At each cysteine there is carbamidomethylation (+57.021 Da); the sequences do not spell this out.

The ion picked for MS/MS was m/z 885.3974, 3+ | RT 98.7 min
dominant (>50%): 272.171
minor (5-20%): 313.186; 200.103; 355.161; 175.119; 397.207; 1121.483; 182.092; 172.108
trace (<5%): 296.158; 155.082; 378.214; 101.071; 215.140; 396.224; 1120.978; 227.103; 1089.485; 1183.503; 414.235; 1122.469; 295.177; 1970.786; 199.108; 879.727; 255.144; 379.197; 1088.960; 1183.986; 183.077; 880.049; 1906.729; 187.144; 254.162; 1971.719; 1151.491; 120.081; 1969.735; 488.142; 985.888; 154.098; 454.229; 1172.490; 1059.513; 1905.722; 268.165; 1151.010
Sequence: QALTPEQVSFCATHM[Oxidation]QQYMDPR
Assignment confidence: 45%
Could also be: QALTPEQVSFCATHMQQYM[Oxidation]DPR, 15%; something unlisted, 40%
Measured neutral mass: 2653.170 Da
Fragment annotation, taking the likeliest candidate: 175.119 -> y1; 272.171 -> y2; 1120.978 -> y18^2; 200.103 -> b2; 313.186 -> b3; 414.235 -> b4; 254.162 -> y2-H2O; 255.144 -> y2-NH3; 182.092 -> b2-H2O; 183.077 -> b2-NH3; 295.177 -> b3-H2O; 296.158 -> b3-NH3; 396.224 -> b4-H2O; 397.207 -> b4-NH3; 1183.503 -> b20-NH3^2; 101.071 -> a1; 172.108 -> a2; 879.727 -> prec-NH3^3; 187.144 -> LT-CO internal; 199.108 -> TP internal; 215.140 -> LT internal; 227.103 -> PE internal; 355.161 -> PEQ internal; 454.229 -> PEQV internal; 120.081 -> Imm-F; 1121.483 -> y18^2 M+1

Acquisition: The sample under study is from Homo sapiens. Recorded for this sample: strain: primary erythroid progenitor (CFU-E) cells; material: whole cell lysate; clinical group: healthy donor; treatment: unstimulated, growth factor deprived; method: label-free LC-MS/MS, Q Exactive. Protein cleavage by trypsin. The method of fragmentation was HCD.